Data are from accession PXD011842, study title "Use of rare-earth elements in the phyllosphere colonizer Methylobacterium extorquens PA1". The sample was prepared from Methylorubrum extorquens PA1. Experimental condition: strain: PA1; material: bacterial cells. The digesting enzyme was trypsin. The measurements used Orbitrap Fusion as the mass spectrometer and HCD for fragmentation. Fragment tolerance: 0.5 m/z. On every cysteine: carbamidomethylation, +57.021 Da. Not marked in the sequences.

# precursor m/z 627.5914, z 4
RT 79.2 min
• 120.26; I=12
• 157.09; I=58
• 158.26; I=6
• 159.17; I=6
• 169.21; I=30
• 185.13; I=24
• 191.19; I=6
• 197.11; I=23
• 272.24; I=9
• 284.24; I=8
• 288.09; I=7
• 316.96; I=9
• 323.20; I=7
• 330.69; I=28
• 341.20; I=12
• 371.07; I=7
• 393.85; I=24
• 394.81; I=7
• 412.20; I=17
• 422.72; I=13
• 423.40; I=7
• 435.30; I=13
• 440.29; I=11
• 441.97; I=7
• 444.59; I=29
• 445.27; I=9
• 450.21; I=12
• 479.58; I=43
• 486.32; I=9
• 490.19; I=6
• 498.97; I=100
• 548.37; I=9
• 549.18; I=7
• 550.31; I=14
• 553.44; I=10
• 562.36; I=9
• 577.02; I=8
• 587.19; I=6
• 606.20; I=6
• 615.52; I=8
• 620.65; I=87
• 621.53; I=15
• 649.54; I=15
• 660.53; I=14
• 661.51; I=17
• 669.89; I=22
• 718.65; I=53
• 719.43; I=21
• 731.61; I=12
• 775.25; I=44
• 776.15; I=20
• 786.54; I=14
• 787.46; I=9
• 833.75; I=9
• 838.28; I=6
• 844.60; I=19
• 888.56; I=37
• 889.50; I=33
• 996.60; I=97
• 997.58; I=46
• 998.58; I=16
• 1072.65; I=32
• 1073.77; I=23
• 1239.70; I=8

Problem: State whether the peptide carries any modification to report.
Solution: No, there is none to report.

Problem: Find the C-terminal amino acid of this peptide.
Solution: It is arginine (R).

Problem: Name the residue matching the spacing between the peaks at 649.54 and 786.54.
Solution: The step is 137.00; histidine (H) has residue mass 137.06 and matches it.

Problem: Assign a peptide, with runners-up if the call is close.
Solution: AIPRDYQLDPVSGVPLHVDFLR
Match confidence: 99%

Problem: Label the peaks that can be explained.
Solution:
| m/z | ion |
|---|---|
| 120.26 | immonium F |
| 157.09 | a2 or y1-H2O |
| 185.13 | b2 |
| 288.09 | y2 |
| 393.85 | y6++ |
| 422.72 | b7++ |
| 435.30 | y3 |
| 479.58 | y13+++ or b8++ |
| 498.97 | y8++ |
| 548.37 | y9++ |
| 550.31 | y4 |
| 553.44 | b5 |
| 577.02 | y10++ |
| 620.65 | y11++ |
| 649.54 | y5 |
| 718.65 | y13++ |
| 775.25 | y20+++ |
| 786.54 | y6 |
| 787.46 | y6 isotope |
| 844.60 | b7 |
| 996.60 | y8 |
| 997.58 | y8 isotope |
| 1072.65 | b9 |
| 1073.77 | b9 isotope |
| 1239.70 | y11 |

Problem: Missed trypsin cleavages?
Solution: 1, on the C-terminal side of R4.